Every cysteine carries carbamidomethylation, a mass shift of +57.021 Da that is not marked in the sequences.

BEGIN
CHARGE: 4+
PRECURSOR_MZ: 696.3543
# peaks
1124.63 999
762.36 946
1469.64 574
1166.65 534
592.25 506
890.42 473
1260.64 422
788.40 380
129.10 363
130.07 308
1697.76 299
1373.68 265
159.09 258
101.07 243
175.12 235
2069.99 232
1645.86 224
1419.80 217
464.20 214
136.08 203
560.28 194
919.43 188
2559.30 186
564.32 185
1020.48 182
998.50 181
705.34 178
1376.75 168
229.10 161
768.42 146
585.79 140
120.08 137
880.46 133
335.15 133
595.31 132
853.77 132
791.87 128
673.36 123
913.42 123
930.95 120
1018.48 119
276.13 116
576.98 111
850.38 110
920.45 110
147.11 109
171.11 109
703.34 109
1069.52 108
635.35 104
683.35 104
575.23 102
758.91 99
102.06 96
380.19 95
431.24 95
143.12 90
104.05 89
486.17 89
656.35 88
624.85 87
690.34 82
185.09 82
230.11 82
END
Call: EIHALASASKPLASWTTQQGIQECR (secure)
Monoisotopic mass: 2781.3868 Da | Explained intensity: 34% | Precursor neutral mass: 2781.388 Da
What each peak is: immonium Q at 101.07, a1+ at 102.06, immonium W at 159.09, y1+ at 175.12, int ASA at 230.11, y2+ at 335.15, b3+ at 380.19, y3+ at 464.20, b5+ at 564.32, y4-NH3+ at 575.23, y4+ at 592.25, b6+ at 635.35, y5+ at 705.34, y6+ at 762.36, b9+ at 880.46, y7+ at 890.42, y8+ at 1018.48, b14+ at 1376.75, b16-H2O+ at 1645.86

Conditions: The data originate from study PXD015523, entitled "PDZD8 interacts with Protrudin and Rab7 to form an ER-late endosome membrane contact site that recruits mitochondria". In terms of species, the sample is from Homo sapiens. The study identifies interaction partners of the ER protein PDZD8 and of Protrudin (ZFYVE27) to characterise an ER–late endosome membrane contact site. Endogenous proteins were immunoprecipitated from crosslinked HCT116 cells with anti-PDZD8 or anti-Protrudin antibodies, or without antibody as control, in three biological replicates each, and analysed by label-free mass spectrometry. Sample conditions: strain: HCT116; material: cells; treatment: DSP crosslinking; extract: immunoprecipitation, on-bead tryptic digest. The enzyme used for digestion was trypsin. Run on Q Exactive Plus. Fragment peaks have been charge-reduced to 1+ wherever their charge could be determined.